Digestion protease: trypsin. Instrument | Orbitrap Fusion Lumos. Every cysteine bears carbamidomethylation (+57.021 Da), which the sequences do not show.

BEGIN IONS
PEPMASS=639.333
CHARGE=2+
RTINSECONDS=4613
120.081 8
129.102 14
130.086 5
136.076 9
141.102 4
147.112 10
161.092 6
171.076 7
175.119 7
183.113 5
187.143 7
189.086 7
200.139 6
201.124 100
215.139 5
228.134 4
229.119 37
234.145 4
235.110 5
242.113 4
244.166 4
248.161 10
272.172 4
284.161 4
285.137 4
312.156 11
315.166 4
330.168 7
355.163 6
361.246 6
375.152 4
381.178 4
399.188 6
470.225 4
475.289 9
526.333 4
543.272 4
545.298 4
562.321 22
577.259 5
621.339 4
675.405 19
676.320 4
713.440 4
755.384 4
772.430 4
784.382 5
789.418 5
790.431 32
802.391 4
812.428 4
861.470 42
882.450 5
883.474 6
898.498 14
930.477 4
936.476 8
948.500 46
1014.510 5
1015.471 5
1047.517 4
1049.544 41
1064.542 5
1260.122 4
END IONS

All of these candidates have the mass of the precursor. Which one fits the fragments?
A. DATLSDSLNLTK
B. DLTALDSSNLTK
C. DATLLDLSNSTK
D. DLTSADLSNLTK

D fits best. Matching b and y ions: 6 for A, 9 for B, 2 for C and 12 for D.

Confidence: high
Matched peaks: 147.112 [y1] | 248.161 [y2] | 361.246 [y3] | 475.289 [y4] | 562.321 [y5] | 675.405 [y6] | 790.431 [y7] | 861.470 [y8] | 948.500 [y9] | 1049.544 [y10] | 229.119 [b2] | 330.168 [b3] | 129.102 [y1-H2O] | 130.086 [y1-NH3] | 545.298 [y5-NH3] | 312.156 [b3-H2O] | 399.188 [b4-H2O] | 470.225 [b5-H2O] | 201.124 [a2] | 161.092 [int(TS-CO)] | 171.076 [int(TS-H2O)] | 187.143 [int(LT-CO)] | 189.086 [int(TS)] | 200.139 [int(NL-CO)] | 215.139 [int(LT)] | 228.134 [int(NL)] | 315.166 [int(LSN)] | 375.152 [int(TSAD)]